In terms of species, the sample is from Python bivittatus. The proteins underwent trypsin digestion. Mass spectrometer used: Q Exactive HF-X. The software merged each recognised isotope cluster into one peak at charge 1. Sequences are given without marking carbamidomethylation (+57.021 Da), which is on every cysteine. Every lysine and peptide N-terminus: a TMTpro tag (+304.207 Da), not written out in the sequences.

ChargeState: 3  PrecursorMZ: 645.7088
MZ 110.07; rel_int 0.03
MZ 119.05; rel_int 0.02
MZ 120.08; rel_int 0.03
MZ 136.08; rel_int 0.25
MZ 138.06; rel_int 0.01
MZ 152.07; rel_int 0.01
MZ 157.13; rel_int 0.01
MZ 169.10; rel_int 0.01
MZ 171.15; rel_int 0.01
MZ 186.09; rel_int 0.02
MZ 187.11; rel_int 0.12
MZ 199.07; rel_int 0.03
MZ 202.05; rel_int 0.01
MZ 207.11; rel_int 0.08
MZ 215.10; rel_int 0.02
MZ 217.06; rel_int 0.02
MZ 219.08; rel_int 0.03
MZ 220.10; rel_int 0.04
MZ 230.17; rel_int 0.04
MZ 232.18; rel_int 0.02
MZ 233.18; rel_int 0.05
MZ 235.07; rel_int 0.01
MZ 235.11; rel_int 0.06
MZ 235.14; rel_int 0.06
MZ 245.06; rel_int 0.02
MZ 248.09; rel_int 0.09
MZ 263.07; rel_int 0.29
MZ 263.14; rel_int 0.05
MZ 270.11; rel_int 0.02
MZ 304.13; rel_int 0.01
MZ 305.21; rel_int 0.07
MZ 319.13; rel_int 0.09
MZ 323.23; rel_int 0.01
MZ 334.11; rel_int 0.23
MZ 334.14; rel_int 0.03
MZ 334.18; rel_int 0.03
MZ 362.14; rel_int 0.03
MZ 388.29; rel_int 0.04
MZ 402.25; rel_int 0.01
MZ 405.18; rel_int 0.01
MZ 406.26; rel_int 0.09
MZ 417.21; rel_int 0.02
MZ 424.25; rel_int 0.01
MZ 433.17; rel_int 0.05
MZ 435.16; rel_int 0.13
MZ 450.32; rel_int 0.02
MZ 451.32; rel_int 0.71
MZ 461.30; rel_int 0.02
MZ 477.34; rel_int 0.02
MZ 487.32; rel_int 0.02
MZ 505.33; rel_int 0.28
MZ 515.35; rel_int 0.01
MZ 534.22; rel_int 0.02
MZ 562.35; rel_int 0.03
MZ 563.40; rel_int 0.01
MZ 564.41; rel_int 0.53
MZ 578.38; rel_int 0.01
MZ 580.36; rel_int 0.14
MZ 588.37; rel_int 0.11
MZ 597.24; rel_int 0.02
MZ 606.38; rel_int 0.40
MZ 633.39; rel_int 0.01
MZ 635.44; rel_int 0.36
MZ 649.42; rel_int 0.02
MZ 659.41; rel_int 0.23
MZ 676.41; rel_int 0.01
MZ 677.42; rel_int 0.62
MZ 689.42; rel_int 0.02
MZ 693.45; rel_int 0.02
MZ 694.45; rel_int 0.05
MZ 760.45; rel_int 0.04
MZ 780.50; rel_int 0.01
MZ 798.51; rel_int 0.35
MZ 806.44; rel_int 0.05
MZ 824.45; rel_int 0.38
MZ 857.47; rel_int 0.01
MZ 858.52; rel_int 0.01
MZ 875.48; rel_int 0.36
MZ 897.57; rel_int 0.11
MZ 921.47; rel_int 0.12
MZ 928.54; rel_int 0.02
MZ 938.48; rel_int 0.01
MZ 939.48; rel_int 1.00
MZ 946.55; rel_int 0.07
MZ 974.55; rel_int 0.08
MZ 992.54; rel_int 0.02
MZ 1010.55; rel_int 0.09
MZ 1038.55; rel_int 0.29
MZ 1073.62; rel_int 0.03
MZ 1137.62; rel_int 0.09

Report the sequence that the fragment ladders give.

The precursor m/z of 645.7088 at charge 3+ translates to a neutral mass of 1934.105 Da.

y ladder from the C-terminus, baseline water + proton = 19.018:
y1 451.32: +432.30 = K(+304.21)
y2 564.41: +113.09 = L/I
y3 635.44: +71.03 = A
y4 798.51: +163.07 = Y
y5 897.57: +99.06 = V
Remainder from the last y ion to MH+: 1037.54 = an open gap

b series, read from the N-terminus, starting from a proton (1.007):
b1 406.26: +405.25 = T with the terminal +304.21
b2 505.33: +99.07 = V
b3 606.38: +101.05 = T
b4 677.42: +71.04 = A
b5 824.45: +147.03 = M(+15.99)
b6 939.48: +115.03 = D
b7 1038.55: +99.07 = V
b8 1137.62: +99.07 = V

The match is the peptide TVTAM[Oxidation]DVVYALK. Its calculated mass is 1934.104 Da. The ladders do not distinguish L from I.

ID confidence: 99%
Assigned peaks:
mz,ion
451.32,y1
564.41,y2
635.44,y3
798.51,y4
897.57,y5
406.26,b1
505.33,b2
606.38,b3
677.42,b4
824.45,b5
939.48,b6
1038.55,b7
1137.62,b8
780.50,y4-H2O
487.32,b2-H2O
588.37,b3-H2O
659.41,b4-H2O
760.45,b5-CH4SO
806.44,b5-H2O
875.48,b6-CH4SO
921.47,b6-H2O
974.55,b7-CH4SO
1073.62,b8-CH4SO
477.34,a2
578.38,a3
649.42,a4
1010.55,a7
187.11,int. DV-CO
207.11,int. YA-CO
215.10,int. DV
219.08,int. AM[Oxidation]
235.07,int. M[Oxidation]D-CO
235.11,int. YA
235.14,int. VY-CO
263.07,int. M[Oxidation]D
263.14,int. VY
334.11,int. AM[Oxidation]D
334.18,int. VYA
362.14,int. M[Oxidation]DV
433.17,int. AM[Oxidation]DV
435.16,int. TAM[Oxidation]D
136.08,imm(Y)
305.21,cleaved tag